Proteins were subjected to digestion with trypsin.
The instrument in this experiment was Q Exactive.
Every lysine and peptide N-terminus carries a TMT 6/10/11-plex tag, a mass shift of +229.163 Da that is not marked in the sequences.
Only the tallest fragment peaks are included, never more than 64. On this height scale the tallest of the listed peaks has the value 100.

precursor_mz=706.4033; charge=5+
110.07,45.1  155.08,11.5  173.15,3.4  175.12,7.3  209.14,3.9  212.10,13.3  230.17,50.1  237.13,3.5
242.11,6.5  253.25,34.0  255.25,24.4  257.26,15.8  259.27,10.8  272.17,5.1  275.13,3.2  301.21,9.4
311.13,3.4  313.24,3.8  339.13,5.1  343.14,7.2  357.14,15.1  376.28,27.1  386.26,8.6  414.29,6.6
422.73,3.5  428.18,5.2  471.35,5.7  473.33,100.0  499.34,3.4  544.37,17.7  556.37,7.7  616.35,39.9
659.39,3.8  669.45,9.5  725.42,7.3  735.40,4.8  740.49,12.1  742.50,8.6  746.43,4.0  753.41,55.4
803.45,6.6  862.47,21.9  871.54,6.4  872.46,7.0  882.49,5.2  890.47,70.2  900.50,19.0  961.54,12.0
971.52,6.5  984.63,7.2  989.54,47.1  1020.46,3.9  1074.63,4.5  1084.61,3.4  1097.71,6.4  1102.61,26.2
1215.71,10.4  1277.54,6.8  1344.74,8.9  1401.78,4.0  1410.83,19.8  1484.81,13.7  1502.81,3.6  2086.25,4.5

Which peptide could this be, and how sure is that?
1. ALSDHHVILEGTLLKPNMVTPGSDAPK: 99%

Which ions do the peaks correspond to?
  376.28 y1
  473.33 y2
  544.37 y3
  659.39 y4
  746.43 y5
  803.45 y6
  900.50 y7
  301.21 b1
  414.29 b2
  616.35 b4
  753.41 b5
  890.47 b6
  989.54 b7
  1102.61 b8
  1215.71 b9
  1344.74 b10
  1401.78 b11
  1502.81 b12
  2086.25 b15
  882.49 y7-H2O
  735.40 b5-H2O
  872.46 b6-H2O
  971.52 b7-H2O
  1084.61 b8-H2O
  1484.81 b12-H2O
  725.42 a5
  862.47 a6
  961.54 a7
  1074.63 a8
  155.08 internal PG
  209.14 internal HV-CO
  212.10 internal PN
  237.13 internal HV
  242.11 internal PGS
  275.13 internal HH
  343.14 internal PNM
  357.14 internal PGSD
  428.18 internal PGSDA
  471.35 internal LK
  110.07 imm(H)
  230.17 intact tag

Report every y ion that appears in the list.
y1, y2, y3, y4, y5, y6 and y7.

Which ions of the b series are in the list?
b1, b2, b4, b5, b6, b7, b8, b9, b10, b11, b12 and b15.